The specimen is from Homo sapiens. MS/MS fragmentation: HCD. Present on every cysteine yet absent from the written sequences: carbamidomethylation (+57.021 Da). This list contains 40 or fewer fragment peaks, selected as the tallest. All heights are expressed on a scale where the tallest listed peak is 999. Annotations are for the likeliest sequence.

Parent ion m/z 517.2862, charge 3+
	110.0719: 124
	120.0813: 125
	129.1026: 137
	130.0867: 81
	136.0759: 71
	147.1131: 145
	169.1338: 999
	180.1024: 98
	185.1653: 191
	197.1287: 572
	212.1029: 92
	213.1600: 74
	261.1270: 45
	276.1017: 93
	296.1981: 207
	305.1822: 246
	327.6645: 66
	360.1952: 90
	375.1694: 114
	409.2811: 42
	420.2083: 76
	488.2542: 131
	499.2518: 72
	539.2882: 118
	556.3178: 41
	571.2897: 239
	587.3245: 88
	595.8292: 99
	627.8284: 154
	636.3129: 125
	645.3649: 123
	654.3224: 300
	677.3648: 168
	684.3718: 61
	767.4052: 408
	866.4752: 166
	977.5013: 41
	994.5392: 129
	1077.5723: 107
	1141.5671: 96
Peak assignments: {"147.1131": "y1", "305.1822": "y3", "420.2083": "y4", "654.3224": "y6", "327.6645": "y6 2+", "767.4052": "y7", "866.4752": "y8", "994.5392": "y9", "1141.5671": "y10", "571.2897": "y10 2+", "627.8284": "y11 2+", "677.3648": "y12 2+", "197.1287": "b2", "296.1981": "b3", "409.2811": "b4", "556.3178": "b5", "684.3718": "b6", "129.1026": "y1-H2O", "130.0867": "y1-NH3", "499.2518": "y5-H2O", "636.3129": "y6-H2O", "977.5013": "y9-NH3", "1077.5723": "y10-CH4SO", "539.2882": "y10-CH4SO 2+", "595.8292": "y11-CH4SO 2+", "645.3649": "y12-CH4SO 2+", "169.1338": "a2", "185.1653": "int VI-CO", "213.1600": "int VI", "261.1270": "int IM(ox)", "276.1017": "int M(ox)Q", "360.1952": "int VIM(ox)", "375.1694": "int M(ox)QV", "488.2542": "int VIM(ox)Q", "110.0719": "imm(H)"}
Rank 1: PVVIM(ox)QVIHPDGTK - firm, 99%
PTMs: oxidation on M5; Formula: C69H116N18O20S; Monoisotopic mass: 1548.8334 Da; Bonds covered: 10 of 13; Species: Homo sapiens; Observed mass: 1548.837 Da; Order not fixed by the main ion series: P1-V2, H9-P10, G12-T13